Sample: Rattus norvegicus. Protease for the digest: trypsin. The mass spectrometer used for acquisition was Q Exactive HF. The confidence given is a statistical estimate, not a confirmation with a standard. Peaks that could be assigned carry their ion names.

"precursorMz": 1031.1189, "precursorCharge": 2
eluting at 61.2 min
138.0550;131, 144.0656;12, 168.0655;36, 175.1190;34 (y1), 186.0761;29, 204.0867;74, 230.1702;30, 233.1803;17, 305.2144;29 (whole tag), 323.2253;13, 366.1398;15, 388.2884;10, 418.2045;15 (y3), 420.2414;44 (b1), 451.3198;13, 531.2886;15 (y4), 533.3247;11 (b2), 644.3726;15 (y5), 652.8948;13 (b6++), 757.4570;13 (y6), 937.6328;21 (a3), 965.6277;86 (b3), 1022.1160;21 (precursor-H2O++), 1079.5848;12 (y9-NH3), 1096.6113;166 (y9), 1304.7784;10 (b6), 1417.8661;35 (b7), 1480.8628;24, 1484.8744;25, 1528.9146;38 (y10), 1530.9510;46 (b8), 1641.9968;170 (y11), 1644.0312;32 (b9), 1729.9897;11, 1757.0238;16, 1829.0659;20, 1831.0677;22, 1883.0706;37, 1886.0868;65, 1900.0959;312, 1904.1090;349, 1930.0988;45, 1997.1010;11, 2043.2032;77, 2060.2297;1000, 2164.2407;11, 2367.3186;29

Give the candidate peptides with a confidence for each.
#1 [+304.2071]-DLK[+304.2071]PQNLLINER (almost certain, 99%)

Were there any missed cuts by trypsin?
None.

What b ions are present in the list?
b1, b2, b3, b6, b7, b8 and b9.

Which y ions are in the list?
y1, y3, y4, y5, y6, y9, y10 and y11.

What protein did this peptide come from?
Cyclin-dependent kinase 17 (Cdk17, O35831), residues 313 to 324 (shared; other genes: 3).